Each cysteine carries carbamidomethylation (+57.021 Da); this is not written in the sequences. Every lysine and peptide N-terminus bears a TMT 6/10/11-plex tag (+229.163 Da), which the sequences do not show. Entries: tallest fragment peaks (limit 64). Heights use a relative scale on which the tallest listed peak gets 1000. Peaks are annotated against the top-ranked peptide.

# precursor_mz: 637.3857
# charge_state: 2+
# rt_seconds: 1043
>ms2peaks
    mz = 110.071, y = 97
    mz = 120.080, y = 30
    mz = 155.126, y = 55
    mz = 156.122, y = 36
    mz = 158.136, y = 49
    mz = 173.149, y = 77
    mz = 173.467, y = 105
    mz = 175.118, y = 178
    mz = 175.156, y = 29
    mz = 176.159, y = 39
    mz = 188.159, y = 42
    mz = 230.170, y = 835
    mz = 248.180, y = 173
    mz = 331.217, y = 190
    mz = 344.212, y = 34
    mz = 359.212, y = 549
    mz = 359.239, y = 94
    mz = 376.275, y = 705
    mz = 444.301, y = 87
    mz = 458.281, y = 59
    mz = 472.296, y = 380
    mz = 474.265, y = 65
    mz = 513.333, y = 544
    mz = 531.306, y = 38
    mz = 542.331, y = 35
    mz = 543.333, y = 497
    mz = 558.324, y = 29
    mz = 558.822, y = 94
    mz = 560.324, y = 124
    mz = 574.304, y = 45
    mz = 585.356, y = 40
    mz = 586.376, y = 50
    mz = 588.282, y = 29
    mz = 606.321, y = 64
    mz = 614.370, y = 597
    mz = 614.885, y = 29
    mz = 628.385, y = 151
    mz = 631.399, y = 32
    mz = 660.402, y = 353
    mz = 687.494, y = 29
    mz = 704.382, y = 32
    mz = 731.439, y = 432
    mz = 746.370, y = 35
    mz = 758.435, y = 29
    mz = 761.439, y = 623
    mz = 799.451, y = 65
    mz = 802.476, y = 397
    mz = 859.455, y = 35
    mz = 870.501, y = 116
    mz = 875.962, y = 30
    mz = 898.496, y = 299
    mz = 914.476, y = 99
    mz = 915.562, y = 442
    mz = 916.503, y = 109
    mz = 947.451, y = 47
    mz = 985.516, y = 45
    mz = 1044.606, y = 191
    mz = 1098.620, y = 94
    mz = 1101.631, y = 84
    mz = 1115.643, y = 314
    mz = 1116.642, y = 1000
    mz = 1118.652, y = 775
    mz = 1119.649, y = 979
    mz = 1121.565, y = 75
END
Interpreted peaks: 376.275 (y_1 +K), 513.333 (y_2 +H), 660.402 (y_3 +F), 731.439 (y_4 +A), 802.476 (y_5 +A), 915.562 (y_6 +L), 458.281 (y_6(2+)), 359.212 (b_1 +E), 472.296 (b_2 +L), 543.333 (b_3 +A), 614.370 (b_4 +A), 761.439 (b_5 +F), 898.496 (b_6 +H), 331.217 (a_1), 444.301 (a_2), 586.376 (a_4), 870.501 (a_6), 628.385 (precursor-H2O(2+)), 110.071 (imm. H), 120.080 (imm. F), 230.170 (cleaved tag)
Peptide candidates:
1. ELAAFHK	almost certain, 99%
Modifications: only the fixed ones
Elemental formula: C54[13C]8H98N12[15N]2O14
Theoretical neutral mass: 1272.7596 Da
Error: -2.2 ppm
Bond coverage: 6 of 6
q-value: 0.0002
From protein: Mannose-1-phosphate guanyltransferase (CTHT_0042260, G0SAH0)
Location: 119-125
Organism: Chaetomium thermophilum

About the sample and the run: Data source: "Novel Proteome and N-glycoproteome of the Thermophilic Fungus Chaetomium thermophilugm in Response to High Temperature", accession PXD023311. Derived from Thermochaetoides thermophila. Sample conditions: strain: CGMCC 3.17990; material: mycelium; medium: CCM medium; time: 3 days growth; temperature: 30, 50 and 55 °C mixed in one TMT set; fraction: 10. Digestion protease: trypsin. The peptide ions were fragmented by HCD; the mass spectrometer was Q Exactive Plus.